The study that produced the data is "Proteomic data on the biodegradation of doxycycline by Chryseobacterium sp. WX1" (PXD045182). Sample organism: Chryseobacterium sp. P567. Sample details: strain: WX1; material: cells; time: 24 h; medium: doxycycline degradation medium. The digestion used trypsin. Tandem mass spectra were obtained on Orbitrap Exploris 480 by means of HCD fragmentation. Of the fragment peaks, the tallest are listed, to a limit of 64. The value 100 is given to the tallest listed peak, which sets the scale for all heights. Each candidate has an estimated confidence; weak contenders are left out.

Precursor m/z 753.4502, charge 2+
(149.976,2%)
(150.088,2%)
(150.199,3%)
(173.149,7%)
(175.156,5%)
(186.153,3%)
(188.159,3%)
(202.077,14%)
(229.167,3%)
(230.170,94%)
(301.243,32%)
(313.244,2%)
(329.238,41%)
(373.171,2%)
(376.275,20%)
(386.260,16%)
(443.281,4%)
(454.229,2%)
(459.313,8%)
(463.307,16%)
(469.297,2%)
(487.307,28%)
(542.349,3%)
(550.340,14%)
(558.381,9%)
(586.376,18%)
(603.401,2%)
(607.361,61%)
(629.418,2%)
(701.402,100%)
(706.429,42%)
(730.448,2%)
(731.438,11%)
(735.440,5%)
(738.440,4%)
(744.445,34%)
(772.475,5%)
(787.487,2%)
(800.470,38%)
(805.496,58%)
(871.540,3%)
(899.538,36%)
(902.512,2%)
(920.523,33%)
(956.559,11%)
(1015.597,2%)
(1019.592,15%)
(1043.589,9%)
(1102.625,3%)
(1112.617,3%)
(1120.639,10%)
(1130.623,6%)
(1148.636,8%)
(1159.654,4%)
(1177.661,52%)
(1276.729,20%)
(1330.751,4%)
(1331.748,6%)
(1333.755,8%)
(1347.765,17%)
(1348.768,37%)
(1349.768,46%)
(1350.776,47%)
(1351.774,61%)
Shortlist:
  (+229.16)-VGTVDVVGSSK(+229.16) (0.99)
Mods: a TMT 6/10/11-plex tag on the N-terminus and a TMT 6/10/11-plex tag on K11 | Share of listed intensity explained: 71% | Backbone bonds with an ion: 10 of 10 | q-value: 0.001 | Protein match: Phosphoserine aminotransferase (serC, A0AAJ1R0B5) | Location: 113-123 | Measured neutral mass: 1504.886 Da
Peak assignments: 230.17 [intact tag], 301.24 [a1], 329.24 [b1], 373.17 [internal-GTVD], 376.28 [y1], 386.26 [b2], 459.31 [a3], 463.31 [y2], 469.30 [b3-H2O], 487.31 [b3], 550.34 [y3], 558.38 [a4], 586.38 [b4], 607.36 [y4], 701.40 [b5], 706.43 [y5], 744.45 [prec-H2O++], 772.48 [a6], 787.49 [y6-H2O], 800.47 [b6], 805.50 [y6], 871.54 [a7], 899.54 [b7], 902.51 [y7-H2O], 920.52 [y7], 956.56 [b8], 1015.60 [a9], 1019.59 [y8], 1043.59 [b9], 1102.63 [y9-H2O], 1112.62 [b10-H2O], 1120.64 [y9], 1130.62 [b10], 1159.65 [y10-H2O], 1177.66 [y10]